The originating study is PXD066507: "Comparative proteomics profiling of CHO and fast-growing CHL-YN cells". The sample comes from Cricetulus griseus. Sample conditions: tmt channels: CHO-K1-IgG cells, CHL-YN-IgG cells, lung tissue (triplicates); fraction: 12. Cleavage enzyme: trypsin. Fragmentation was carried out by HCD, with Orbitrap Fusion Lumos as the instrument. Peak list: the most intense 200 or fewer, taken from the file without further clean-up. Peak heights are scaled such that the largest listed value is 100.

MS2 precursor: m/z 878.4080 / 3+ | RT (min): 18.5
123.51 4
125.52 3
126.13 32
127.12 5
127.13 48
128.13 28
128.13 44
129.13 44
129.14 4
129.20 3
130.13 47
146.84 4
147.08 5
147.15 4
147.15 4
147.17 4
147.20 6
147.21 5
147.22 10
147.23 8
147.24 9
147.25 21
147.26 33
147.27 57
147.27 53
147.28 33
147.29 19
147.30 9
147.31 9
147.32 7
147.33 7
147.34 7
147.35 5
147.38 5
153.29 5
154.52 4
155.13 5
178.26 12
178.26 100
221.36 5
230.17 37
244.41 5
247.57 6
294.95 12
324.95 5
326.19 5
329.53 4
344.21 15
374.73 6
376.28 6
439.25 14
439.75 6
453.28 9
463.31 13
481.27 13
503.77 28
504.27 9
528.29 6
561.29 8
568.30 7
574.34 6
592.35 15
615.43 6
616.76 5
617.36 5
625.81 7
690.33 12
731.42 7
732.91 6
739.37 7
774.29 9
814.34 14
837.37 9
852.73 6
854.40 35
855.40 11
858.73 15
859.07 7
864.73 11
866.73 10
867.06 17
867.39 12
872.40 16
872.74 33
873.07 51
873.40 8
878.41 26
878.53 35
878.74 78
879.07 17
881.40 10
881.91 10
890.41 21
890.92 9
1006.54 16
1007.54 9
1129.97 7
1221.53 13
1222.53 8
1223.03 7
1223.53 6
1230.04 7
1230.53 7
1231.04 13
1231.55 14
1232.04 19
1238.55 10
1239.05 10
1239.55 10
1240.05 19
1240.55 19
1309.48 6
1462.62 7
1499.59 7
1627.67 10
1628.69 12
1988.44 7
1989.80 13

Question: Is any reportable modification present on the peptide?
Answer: Yes, list a TMT 6/10/11-plex tag on the N-terminus and a TMT 6/10/11-plex tag on K18.

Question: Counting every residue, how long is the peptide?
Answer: Residues: 18.

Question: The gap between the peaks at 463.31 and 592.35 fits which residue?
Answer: The peaks are 129.04 apart, matching glutamate (E) with residue mass 129.04.

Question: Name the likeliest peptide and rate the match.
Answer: [TMT6plex]-NHSGNDERDEEDEERESK[TMT6plex]
Confidence in the match: near certain

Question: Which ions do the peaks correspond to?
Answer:
| m/z | ion |
|---|---|
| 126.13 | reporter |
| 127.12 | reporter |
| 127.13 | reporter |
| 128.13 | reporter |
| 128.13 | reporter |
| 129.13 | reporter |
| 129.14 | reporter |
| 130.13 | reporter |
| 230.17 | cleaved tag |
| 344.21 | b1+ |
| 374.73 | y4++ |
| 376.28 | y1+ |
| 439.25 | y5++ |
| 439.75 | y5++ isotope |
| 453.28 | a2+ |
| 463.31 | y2+ |
| 481.27 | b2+ |
| 503.77 | y6++ |
| 504.27 | y6++ isotope |
| 561.29 | y7++ |
| 568.30 | b3+ |
| 574.34 | y3-H2O+ |
| 592.35 | y3+ |
| 625.81 | y8++ |
| 690.33 | y9++ |
| 731.42 | y4-NH3+ |
| 739.37 | b5+ |
| 814.34 | b12++ |
| 837.37 | b6-NH3+ |
| 854.40 | b6+ |
| 855.40 | b6+ isotope |
| 872.40 | precursor-H2O+++ |
| 872.74 | precursor-NH3+++ |
| 873.07 | precursor-NH3+++ isotope |
| 873.40 | precursor-NH3+++ 2nd isotope |
| 878.41 | precursor+++ |
| 878.74 | precursor+++ isotope |
| 879.07 | precursor+++ 2nd isotope |
| 881.40 | y12-H2O++ |
| 881.91 | y12-H2O++ isotope |
| 890.41 | y12++ |
| 890.92 | y12++ isotope |
| 1006.54 | y6+ |
| 1007.54 | y6+ isotope |
| 1627.67 | b12+ |
| 1628.69 | b12+ isotope |

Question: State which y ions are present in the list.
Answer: y1, y2, y3, y4, y5, y6, y7, y8, y9 and y12.

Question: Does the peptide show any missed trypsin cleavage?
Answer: missed=2; after R8 and R15.

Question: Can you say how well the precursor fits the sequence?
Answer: The error is +0.7 ppm, given a calculated m/z of 878.4074.

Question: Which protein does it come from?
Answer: PHD finger protein 6 (Phf6, G3HGI3), residues 328 to 345.